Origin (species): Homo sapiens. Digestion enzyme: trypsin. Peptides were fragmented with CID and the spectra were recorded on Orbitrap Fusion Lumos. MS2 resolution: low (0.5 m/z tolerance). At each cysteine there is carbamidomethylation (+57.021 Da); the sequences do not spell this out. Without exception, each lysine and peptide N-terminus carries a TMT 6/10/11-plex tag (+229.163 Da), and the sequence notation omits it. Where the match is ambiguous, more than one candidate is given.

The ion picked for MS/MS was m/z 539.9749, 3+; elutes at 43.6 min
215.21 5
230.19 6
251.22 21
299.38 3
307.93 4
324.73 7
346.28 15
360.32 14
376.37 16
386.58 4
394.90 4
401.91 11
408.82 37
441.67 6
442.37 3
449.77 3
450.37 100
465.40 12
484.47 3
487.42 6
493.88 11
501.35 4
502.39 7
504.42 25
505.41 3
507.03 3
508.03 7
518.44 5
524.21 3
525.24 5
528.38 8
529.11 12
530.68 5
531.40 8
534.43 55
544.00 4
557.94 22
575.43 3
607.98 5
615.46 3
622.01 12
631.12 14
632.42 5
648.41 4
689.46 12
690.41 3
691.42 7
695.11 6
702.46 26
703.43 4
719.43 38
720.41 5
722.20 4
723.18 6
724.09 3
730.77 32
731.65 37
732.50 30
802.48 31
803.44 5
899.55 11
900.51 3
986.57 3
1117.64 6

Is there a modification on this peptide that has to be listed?
None to report.

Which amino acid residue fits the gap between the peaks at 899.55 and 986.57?
The two peaks differ by 87.02; this matches serine (S), residue mass 87.03.

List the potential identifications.
YHIQQSQQK - 99%

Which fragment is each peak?
360.32 (y4²⁺) | 376.37 (y1) | 450.37 (b5²⁺) | 487.42 (y2-NH3) | 493.88 (b6²⁺) | 502.39 (a2) | 504.42 (y2) | 505.41 (y2 isotope) | 534.43 (p-H2O³⁺) | 557.94 (b7²⁺) | 622.01 (b8²⁺) | 632.42 (y3) | 702.46 (y4-NH3) | 703.43 (y4-NH3 isotope) | 719.43 (y4) | 720.41 (y4 isotope) | 899.55 (b5) | 900.51 (b5 isotope) | 986.57 (b6)

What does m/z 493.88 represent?
The peak at m/z 493.88 comes from b6²⁺, that is, the first 6 residues (YHIQQS), charge 2+.